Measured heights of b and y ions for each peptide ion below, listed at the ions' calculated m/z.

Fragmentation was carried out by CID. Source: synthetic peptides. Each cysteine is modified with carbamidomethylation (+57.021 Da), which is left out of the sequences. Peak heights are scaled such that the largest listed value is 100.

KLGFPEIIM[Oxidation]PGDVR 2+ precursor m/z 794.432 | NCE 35
add_peak(242.186, 1) <b2+>
add_peak(274.187, 48) <y2+>
add_peak(299.208, 2) <b3+>
add_peak(389.214, 1) <y3+>
add_peak(446.276, 23) <b4+>
add_peak(543.329, 20) <b5+>
add_peak(571.797, 17) <y10++>
add_peak(600.328, 2) <b11++>
add_peak(645.332, 2) <y11++>
add_peak(657.842, 3) <b12++>
add_peak(672.372, 7) <b6+>
add_peak(673.842, 3) <y12++>
add_peak(690.324, 10) <y6+>
add_peak(730.384, 13) <y13++>
add_peak(785.456, 55) <b7+>
add_peak(803.408, 10) <y7+>
add_peak(898.540, 11) <b8+>
add_peak(916.492, 11) <y8+>
add_peak(1045.535, 14) <y9+>
add_peak(1142.587, 100) <y10+>
add_peak(1199.649, 1) <b11+>
add_peak(1289.656, 4) <y11+>
add_peak(1314.676, 72) <b12+>
add_peak(1346.677, 12) <y12+>
add_peak(1413.745, 4) <b13+>
add_peak(1459.761, 5) <y13+>

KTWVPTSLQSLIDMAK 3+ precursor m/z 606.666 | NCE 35
add_peak(218.150, 2) <y2+>
add_peak(345.696, 2) <y6++>
add_peak(349.190, 7) <y3+>
add_peak(389.212, 7) <y7++>
add_peak(400.719, 1) <b7++>
add_peak(416.229, 5) <b3+>
add_peak(453.242, 17) <y8++>
add_peak(457.261, 14) <b8++>
add_peak(464.217, 28) <y4+>
add_peak(509.784, 8) <y9++>
add_peak(515.298, 100) <b4+>
add_peak(521.290, 28) <b9++>
add_peak(553.300, 5) <y10++>
add_peak(564.806, 21) <b10++>
add_peak(577.301, 77) <y5+>
add_peak(612.350, 8) <b5+>
add_peak(621.348, 11) <b11++>
add_peak(652.350, 46) <y12++>
add_peak(677.890, 20) <b12++>
add_peak(690.385, 34) <y6+>
add_peak(701.884, 4) <y13++>
add_peak(713.398, 7) <b6+>
add_peak(735.404, 11) <b13++>
add_peak(777.417, 74) <y7+>
add_peak(794.924, 1) <y14++>
add_peak(800.430, 22) <b7+>
add_peak(836.442, 27) <b15++>
add_peak(845.448, 4) <y15++>
add_peak(905.476, 32) <y8+>
add_peak(913.514, 18) <b8+>
add_peak(1041.573, 5) <b9+>
add_peak(1128.605, 1) <b10+>

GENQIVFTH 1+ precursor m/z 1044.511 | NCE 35
add_peak(404.193, 51) <y3+>
add_peak(429.173, 5) <b4+>
add_peak(503.261, 50) <y4+>
add_peak(542.257, 12) <b5+>
add_peak(616.345, 16) <y5+>
add_peak(641.325, 23) <b6+>
add_peak(744.404, 8) <y6+>
add_peak(788.394, 45) <b7+>
add_peak(858.447, 47) <y7+>
add_peak(889.441, 100) <b8+>
add_peak(987.489, 1) <y8+>

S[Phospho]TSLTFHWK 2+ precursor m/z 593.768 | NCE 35
add_peak(269.053, 12) <b2+>
add_peak(333.192, 63) <y2+>
add_peak(356.085, 9) <b3+>
add_peak(359.687, 3) <y5++>
add_peak(416.229, 4) <y6++>
add_peak(459.745, 79) <y7++>
add_peak(469.169, 6) <b4+>
add_peak(470.251, 35) <y3+>
add_peak(510.269, 100) <y8++>
add_peak(520.716, 13) <b8++>
add_peak(570.217, 13) <b5+>
add_peak(617.319, 50) <y4+>
add_peak(717.286, 1) <b6+>
add_peak(718.367, 86) <y5+>
add_peak(831.451, 34) <y6+>
add_peak(854.344, 31) <b7+>
add_peak(918.483, 20) <y7+>
add_peak(1040.424, 13) <b8+>

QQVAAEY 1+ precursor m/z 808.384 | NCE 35
add_peak(311.124, 5) <y2+>
add_peak(356.193, 6) <b3+>
add_peak(382.161, 7) <y3+>
add_peak(427.230, 5) <b4+>
add_peak(453.198, 2) <y4+>
add_peak(498.267, 18) <b5+>
add_peak(552.266, 10) <y5+>
add_peak(627.310, 100) <b6+>
add_peak(680.325, 3) <y6+>